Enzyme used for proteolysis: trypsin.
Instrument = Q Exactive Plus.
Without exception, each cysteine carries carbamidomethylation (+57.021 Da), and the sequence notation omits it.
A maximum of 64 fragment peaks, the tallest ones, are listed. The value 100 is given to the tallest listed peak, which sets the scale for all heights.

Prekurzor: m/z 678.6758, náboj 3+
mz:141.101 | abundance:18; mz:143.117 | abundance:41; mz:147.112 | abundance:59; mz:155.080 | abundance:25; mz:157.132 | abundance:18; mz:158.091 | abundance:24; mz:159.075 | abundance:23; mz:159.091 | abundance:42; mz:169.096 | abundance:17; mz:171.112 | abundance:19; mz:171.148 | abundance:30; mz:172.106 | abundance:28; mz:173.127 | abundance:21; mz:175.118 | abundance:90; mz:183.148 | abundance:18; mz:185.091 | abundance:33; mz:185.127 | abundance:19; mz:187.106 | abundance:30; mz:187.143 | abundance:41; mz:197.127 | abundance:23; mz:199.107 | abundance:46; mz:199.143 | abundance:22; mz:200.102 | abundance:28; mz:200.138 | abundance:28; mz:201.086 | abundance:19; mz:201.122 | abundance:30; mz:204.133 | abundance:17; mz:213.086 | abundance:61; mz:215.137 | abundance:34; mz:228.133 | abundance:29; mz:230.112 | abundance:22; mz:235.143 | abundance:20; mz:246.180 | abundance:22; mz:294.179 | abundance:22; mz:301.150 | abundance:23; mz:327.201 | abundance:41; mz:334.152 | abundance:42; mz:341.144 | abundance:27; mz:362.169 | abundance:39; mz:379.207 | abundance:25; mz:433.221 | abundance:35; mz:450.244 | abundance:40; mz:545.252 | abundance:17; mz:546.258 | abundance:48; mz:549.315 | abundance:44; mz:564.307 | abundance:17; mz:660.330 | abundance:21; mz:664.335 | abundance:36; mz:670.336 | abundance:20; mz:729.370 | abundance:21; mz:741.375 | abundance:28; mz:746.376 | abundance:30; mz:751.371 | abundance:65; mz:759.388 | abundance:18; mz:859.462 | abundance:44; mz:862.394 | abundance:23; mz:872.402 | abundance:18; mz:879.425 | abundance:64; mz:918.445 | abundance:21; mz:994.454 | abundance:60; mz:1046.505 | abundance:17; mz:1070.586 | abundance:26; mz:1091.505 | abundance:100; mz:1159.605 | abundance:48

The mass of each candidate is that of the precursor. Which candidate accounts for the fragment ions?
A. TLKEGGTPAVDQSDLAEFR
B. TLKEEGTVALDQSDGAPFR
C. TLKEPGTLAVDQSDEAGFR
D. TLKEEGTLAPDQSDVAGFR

Option D. In terms of matched b and y ions, the counts are 2 for A, 3 for B, 4 for C and 12 for D.

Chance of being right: 99%
Assignments:
175.118  y1
379.207  y3
450.244  y4
549.315  y5
664.335  y6
751.371  y7
879.425  y8
994.454  y9
1091.505  y10
546.258  y10^2+
215.137  b2
759.388  b7
158.091  y1-NH3
433.221  y4-NH3
862.394  y8-NH3
197.127  b2-H2O
741.375  b7-H2O
187.143  a2
228.133  int VAG
341.144  int PDQ